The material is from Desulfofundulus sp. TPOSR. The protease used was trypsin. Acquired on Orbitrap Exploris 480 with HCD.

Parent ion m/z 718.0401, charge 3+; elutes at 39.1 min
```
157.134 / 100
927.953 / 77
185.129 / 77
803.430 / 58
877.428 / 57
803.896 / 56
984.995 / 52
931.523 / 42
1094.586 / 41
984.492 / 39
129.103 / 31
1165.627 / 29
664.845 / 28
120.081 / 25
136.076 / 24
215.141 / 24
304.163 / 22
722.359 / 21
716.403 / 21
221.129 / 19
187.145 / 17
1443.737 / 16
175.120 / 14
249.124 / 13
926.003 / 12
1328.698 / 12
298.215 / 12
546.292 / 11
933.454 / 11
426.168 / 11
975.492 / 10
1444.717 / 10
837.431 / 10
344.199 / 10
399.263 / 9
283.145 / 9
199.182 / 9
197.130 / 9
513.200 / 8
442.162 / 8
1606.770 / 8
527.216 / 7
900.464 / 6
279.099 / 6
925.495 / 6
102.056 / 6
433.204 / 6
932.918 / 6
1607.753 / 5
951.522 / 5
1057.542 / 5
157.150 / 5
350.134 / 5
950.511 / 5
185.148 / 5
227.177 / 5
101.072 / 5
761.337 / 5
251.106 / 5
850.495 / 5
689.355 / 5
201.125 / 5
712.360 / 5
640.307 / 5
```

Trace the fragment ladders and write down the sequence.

The precursor sits at m/z 718.0401 with charge 3+, so the neutral mass is 2151.098 Da.

y ladder, starting at 19.018 for water plus a proton, read from the C-terminus:
y1 175.120: +156.102 = R
y2 304.163: +129.043 = E
y3 433.204: +129.041 = E
y4 546.292: +113.088 = L/I
y6 716.403: +170.111 = maybe A + V, or G + L/I; order not shown
y7 803.430: +87.027 = S
y8 931.523: +128.093 = K
y9 1094.586: +163.063 = Y
y10 1165.627: +71.041 = A
y11 1328.698: +163.071 = Y
y12 1443.737: +115.039 = D
From the final y ion to the full peptide (MH+): 708.37 = an unassigned stretch

b ladder (N-terminus first), start = proton (1.007):
b2 185.129: +184.122 = maybe A + L/I; order not shown
b3 298.215: +113.086 = L/I
b4 399.263: +101.048 = T

Across the two ladders, b 399.263 to the complement of y 1443.737: 310.11 = maybe F + Y, or M(+15.99) + Y; order not shown

These singly charged ions give only part of the sequence: {184.122}LT{310.11}DYAYKS{170.111}LEER. Read L as L or I.

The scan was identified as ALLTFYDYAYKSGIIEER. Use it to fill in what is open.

184.122 = AL (calculated 184.121)
310.11 = FY (calculated 310.132)
170.111 = GI (calculated 170.106)
Whole peptide: calculated 2151.089 Da, measured 2151.098.

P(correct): 0.99
Interpreted peaks: {"175.120": "y1", "304.163": "y2", "433.204": "y3", "546.292": "y4", "716.403": "y6", "803.430": "y7", "931.523": "y8", "1094.586": "y9", "1165.627": "y10", "1328.698": "y11", "664.845": "y11++", "1443.737": "y12", "722.359": "y12++", "1606.770": "y13", "877.428": "y14++", "927.953": "y15++", "984.492": "y16++", "185.129": "b2", "298.215": "b3", "399.263": "b4", "975.492": "y16-H2O++", "157.134": "a2", "712.360": "prec-NH3+++", "187.145": "int. LT-CO", "197.130": "int. LT-H2O", "199.182": "int. LL-CO", "215.141": "int. LT", "221.129": "int. TF-CO", "227.177": "int. LL", "249.124": "int. TF", "251.106": "int. YD-CO", "279.099": "int. YD", "350.134": "int. DYA", "426.168": "int. FYD", "442.162": "int. YDY", "513.200": "int. YDYA", "527.216": "int. TFYD", "102.056": "immonium E", "120.081": "immonium F", "136.076": "immonium Y", "984.995": "y16++ 13C"}